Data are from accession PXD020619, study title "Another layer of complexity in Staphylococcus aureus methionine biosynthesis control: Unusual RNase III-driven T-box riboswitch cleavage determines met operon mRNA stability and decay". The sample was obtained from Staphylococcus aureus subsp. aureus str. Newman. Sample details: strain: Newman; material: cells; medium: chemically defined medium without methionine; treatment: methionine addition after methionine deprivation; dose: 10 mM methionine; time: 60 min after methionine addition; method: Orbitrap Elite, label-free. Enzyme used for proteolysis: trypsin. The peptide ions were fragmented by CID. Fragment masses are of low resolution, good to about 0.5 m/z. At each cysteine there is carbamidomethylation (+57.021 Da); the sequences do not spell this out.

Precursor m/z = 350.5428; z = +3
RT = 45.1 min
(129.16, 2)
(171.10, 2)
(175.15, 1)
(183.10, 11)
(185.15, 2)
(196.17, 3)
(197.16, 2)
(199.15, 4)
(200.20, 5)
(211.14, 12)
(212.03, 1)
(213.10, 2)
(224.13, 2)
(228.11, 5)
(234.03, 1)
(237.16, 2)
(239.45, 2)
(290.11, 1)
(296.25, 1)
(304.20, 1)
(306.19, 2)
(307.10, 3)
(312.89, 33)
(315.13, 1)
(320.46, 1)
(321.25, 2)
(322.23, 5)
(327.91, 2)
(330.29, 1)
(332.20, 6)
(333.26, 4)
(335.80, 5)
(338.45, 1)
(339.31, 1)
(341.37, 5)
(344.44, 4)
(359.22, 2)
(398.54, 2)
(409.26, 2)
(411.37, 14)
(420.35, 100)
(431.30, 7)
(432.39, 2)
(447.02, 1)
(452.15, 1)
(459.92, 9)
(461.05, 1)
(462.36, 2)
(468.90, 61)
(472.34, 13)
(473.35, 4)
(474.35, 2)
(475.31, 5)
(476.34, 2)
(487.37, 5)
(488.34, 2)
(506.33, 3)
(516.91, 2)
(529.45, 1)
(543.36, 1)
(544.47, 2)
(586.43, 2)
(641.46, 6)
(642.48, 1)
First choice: LPPTPIFHK, probability 99%
Formula: C52H80N12O11
Error: -0.4 ppm
Protein match: Rqc2 homolog RqcH (rqcH, A0A0H3K7Q0)
Residues whose order the peaks leave open: P3-T4, F7-K9
Marked peaks:
ion	m/z
y3 +FHK	431.30
y5 +PI	641.46
y5(2+)	321.25
y7(2+) +PT	420.35
y8(2+) +P	468.90
y8(3+)	312.89
b2 +LP	211.14
b4 +PT	409.26
b5 +P	506.33
y7-H2O(2+)	411.37
y8-H2O(2+)	459.92
a2	183.10
y3 iso1	432.39
y5 iso1	642.48